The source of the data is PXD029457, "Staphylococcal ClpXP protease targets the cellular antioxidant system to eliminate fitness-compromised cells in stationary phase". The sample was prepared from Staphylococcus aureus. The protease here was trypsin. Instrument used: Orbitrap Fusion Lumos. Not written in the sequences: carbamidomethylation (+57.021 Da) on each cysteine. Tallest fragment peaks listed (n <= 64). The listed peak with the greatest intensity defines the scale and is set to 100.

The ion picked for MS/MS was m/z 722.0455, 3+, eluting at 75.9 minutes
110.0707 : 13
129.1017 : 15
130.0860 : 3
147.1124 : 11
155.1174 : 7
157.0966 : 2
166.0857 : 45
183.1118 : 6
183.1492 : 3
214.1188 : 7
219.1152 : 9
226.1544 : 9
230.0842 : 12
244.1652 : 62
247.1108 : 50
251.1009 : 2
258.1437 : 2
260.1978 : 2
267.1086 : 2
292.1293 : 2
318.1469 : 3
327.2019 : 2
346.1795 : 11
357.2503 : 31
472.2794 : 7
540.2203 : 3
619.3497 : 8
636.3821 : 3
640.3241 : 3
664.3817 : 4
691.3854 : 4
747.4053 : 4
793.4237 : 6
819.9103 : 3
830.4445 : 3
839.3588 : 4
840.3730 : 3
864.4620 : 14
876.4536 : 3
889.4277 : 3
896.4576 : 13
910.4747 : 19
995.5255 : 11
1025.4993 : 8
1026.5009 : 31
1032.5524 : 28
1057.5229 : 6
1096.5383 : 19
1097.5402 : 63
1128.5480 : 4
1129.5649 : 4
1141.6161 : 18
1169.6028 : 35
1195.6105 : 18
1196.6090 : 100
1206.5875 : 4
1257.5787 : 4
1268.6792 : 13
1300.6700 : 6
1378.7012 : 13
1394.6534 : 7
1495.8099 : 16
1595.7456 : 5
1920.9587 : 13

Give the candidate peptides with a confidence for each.
- GVGLSLHEAPAHVLNYFDPK (high, 99%)

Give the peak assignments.
- Imm-H, 110.0707
- a2, 129.1017
- y1-NH3, 130.0860
- y1, 147.1124
- b2, 157.0966
- b3, 214.1188
- y2-H2O, 226.1544
- y2, 244.1652
- GLS internal, 258.1437
- b4, 327.2019
- a7, 636.3821
- b7, 664.3817
- b14^2, 691.3854
- b8, 793.4237
- b9, 864.4620
- y7, 896.4576
- y16-H2O^2, 910.4747
- y8, 995.5255
- b11, 1032.5524
- a12, 1141.6161
- b12, 1169.6028
- b13, 1268.6792
- y11, 1300.6700
- b15, 1495.8099
- b18, 1920.9587